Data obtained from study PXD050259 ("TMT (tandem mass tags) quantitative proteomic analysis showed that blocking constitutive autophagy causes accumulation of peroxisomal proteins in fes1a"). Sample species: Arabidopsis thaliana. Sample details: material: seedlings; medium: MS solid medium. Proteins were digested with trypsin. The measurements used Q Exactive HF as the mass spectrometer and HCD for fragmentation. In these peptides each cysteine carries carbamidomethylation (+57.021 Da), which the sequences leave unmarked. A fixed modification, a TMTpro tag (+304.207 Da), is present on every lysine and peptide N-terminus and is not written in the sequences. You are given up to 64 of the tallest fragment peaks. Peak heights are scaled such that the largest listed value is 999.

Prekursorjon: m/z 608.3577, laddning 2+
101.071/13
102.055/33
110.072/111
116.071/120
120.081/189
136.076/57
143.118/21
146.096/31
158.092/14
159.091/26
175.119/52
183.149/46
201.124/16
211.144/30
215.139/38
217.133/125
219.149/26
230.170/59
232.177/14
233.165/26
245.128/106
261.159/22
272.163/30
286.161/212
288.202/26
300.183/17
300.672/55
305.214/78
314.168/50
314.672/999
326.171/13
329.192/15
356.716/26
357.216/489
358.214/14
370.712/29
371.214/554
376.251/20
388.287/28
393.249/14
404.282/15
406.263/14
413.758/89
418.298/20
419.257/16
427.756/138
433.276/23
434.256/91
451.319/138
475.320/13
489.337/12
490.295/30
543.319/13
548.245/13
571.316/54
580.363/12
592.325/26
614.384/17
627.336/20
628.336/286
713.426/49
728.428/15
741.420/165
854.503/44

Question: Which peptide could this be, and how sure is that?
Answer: EHGIIFVP
Certainty: confident, 99%

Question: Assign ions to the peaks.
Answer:
ion	m/z
y1	116.07
y2	215.14
b1	434.26
b2	571.32
b3	628.34
b4	741.42
b4^2	371.21
b5	854.50
b5^2	427.76
a1	406.26
a2	543.32
a4	713.43
Imm-E	102.06
Imm-H	110.07
Imm-F	120.08
cleaved tag	305.21